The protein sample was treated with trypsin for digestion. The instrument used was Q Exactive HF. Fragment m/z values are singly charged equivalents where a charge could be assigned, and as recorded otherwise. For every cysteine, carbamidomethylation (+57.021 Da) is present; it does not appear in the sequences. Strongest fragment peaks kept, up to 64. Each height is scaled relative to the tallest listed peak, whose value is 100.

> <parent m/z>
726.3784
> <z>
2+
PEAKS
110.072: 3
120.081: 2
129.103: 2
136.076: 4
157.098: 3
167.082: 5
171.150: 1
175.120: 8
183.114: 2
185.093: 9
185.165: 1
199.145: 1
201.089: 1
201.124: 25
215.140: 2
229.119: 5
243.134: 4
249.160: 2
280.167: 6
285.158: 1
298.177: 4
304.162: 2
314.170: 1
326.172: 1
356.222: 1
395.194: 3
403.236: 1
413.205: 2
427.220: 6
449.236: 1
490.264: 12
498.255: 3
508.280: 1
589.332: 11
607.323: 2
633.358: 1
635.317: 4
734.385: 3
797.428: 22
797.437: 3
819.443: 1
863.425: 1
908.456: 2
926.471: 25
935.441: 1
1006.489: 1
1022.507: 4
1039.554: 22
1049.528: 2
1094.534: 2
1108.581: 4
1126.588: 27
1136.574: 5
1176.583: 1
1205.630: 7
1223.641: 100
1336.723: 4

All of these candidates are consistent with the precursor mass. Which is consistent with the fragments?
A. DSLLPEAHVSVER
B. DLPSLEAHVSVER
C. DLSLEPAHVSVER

B

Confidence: 99%
Peak assignments: y11+ = 1223.641; y10+ = 1126.588; y8+ = 926.471; a2+ = 201.124; y7+ = 797.428; y9+ = 1039.554; y4+ = 490.264; y5+ = 589.332; internal-PS = 185.093; y1+ = 175.120; y11-H2O+ = 1205.630; internal-PSLE = 427.220; b2+ = 229.119; internal-PS-H2O = 167.082; y12+ = 1336.723; internal-PSLEAH = 635.317; a3+ = 298.177; internal-LE = 243.134; y10-H2O+ = 1108.581; immonium H = 110.072; internal-PSLEA = 498.255; internal-PS-CO = 157.098; b4-H2O+ = 395.194; y8-H2O+ = 908.456; b10+ = 1049.528; internal-LE-CO = 215.140; y2+ = 304.162; b4+ = 413.205; internal-EA = 201.089; b3+ = 326.172; b5-H2O+ = 508.280; b8+ = 863.425; internal-LEA = 314.170